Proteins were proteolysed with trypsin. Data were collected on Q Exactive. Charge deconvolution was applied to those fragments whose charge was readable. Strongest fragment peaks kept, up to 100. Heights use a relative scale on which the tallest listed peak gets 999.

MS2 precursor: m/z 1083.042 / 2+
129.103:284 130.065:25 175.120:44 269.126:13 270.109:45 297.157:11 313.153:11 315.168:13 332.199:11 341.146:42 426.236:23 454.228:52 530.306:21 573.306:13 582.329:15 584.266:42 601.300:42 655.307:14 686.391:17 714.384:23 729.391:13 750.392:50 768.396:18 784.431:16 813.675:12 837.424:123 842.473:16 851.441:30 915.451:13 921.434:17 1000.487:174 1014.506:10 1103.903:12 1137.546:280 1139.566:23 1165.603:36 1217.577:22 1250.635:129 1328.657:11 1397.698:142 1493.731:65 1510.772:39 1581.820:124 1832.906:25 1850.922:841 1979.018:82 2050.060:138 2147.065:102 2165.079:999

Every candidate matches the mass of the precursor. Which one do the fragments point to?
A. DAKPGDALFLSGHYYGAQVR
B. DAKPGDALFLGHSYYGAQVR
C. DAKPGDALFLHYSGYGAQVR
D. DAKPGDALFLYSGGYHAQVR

DAKPGDALFLHYSGYGAQVR, choice C.

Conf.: firm
Peak labels: y1 (175.120) | internal PGD (270.109) | b3-H2O (297.157) | b3 (315.168) | internal ALF (332.199) | internal PGDA (341.146) | internal PGDAL (454.228) | y5 (530.306) | b6 (584.266) | internal PGDALF (601.300) | b7 (655.307) | y7 (750.392) | b8 (768.396) | y8 (837.424) | b9 (915.451) | y9 (1000.487) | y10 (1137.546) | b11 (1165.603) | y11 (1250.635) | b12 (1328.657) | y12 (1397.698) | y13 (1510.772) | y14 (1581.820) | y17-H2O (1832.906) | y17 (1850.922) | y18 (1979.018) | y19 (2050.060) | precursor (2165.079)